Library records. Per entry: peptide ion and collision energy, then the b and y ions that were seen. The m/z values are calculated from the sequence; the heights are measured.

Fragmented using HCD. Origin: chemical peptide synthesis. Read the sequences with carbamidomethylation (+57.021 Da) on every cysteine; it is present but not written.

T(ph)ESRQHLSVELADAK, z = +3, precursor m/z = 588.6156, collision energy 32
147.113 (32) (y1)
218.150 (100) (y2)
333.177 (13) (y3)
404.214 (11) (y4)
473.266 (6) (y9²⁺)
517.298 (15) (y5)
646.341 (34) (y6)
727.392 (22) (y13²⁺)
745.409 (30) (y7)
791.913 (7) (y14²⁺)
832.441 (100) (y8)
945.525 (11) (y9)

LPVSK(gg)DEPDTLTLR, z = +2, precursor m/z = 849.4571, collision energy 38
175.119 (26) (y1)
211.144 (47) (b2)
288.203 (7) (y2)
310.213 (8) (b3)
389.251 (11) (y3)
397.245 (4) (b4)
502.335 (6) (y4)
603.382 (73) (y5)
651.338 (3) (y10²⁺)
694.854 (2) (y11²⁺)
718.409 (7) (y6)
754.409 (2) (b6)
792.915 (8) (y13²⁺)
815.462 (100) (y7)
883.452 (3) (b7)
944.505 (56) (y8)
1059.532 (68) (y9)
1301.670 (20) (y10)
1388.702 (51) (y11)
1487.770 (19) (y12)
1584.823 (2) (y13)

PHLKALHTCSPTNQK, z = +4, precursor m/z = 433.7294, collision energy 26
147.113 (9) (y1)
235.119 (62) (b2)
238.653 (4) (b4²⁺)
266.498 (2) (b7³⁺)
274.171 (2) (b5²⁺)
275.171 (9) (y2)
294.161 (47) (y5²⁺)
300.180 (4) (b8³⁺)
337.677 (3) (y6²⁺)
348.203 (8) (b3)
353.524 (19) (b9³⁺)
382.534 (12) (b10³⁺)
389.214 (55) (y3)
399.243 (19) (b7²⁺)
448.568 (4) (b12³⁺)
449.767 (20) (b8²⁺)
476.298 (3) (b4)
486.582 (3) (b13³⁺)
490.262 (62) (y4)
499.933 (1) (y13³⁺)
529.268 (1) (b14³⁺)
529.782 (33) (b9²⁺)
545.619 (10) (y14³⁺)
573.298 (85) (b10²⁺)
587.315 (100) (y5)
593.288 (1) (y10²⁺)
621.824 (3) (b11²⁺)
628.806 (7) (y11²⁺)
660.419 (4) (b6)
672.348 (5) (b12²⁺)
674.347 (12) (y6)
692.854 (2) (y12²⁺)
729.370 (3) (b13²⁺)
797.478 (4) (b7)

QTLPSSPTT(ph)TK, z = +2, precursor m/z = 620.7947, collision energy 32
147.113 (14) (y1)
230.114 (53) (b2)
248.160 (16) (y2)
343.198 (21) (b3)
449.700 (55) (y8²⁺)
506.242 (3) (y9²⁺)
627.275 (29) (y5)
714.307 (16) (y6)
801.339 (25) (y7)
898.392 (100) (y8)
1011.476 (16) (y9)
1112.523 (5) (y10)

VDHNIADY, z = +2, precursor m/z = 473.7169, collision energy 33
182.081 (100) (y1)
215.103 (1) (b2)
290.148 (1) (b5²⁺)
297.108 (37) (y2)
352.162 (32) (b3)
368.145 (2) (y3)
383.180 (2) (b7²⁺)
466.204 (75) (b4)
481.229 (2) (y4)
579.289 (46) (b5)
650.326 (17) (b6)
765.353 (17) (b7)

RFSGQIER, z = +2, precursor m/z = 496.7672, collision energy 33
175.119 (100) (y1)
288.648 (3) (b5²⁺)
304.162 (4) (y2)
391.209 (5) (b3)
417.246 (4) (y3)
448.230 (9) (b4)
545.304 (1) (y4)
576.289 (46) (b5)
602.326 (10) (y5)
689.373 (62) (b6)
818.416 (51) (b7)
836.426 (60) (y7)

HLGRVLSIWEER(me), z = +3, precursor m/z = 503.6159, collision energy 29
189.135 (14) (y1)
232.640 (5) (b4²⁺)
251.150 (18) (b2)
317.153 (2) (y4²⁺)
318.177 (24) (y2)
338.716 (7) (b6²⁺)
382.232 (11) (b7²⁺)
438.774 (8) (b8²⁺)
447.220 (9) (y3)
531.814 (2) (b9²⁺)
596.335 (13) (b10²⁺)
629.849 (80) (y10²⁺)
633.299 (26) (y4)
660.857 (2) (b11²⁺)
686.391 (100) (y11²⁺)
763.457 (3) (b7)
833.415 (10) (y6)
876.541 (8) (b8)
946.499 (2) (y7)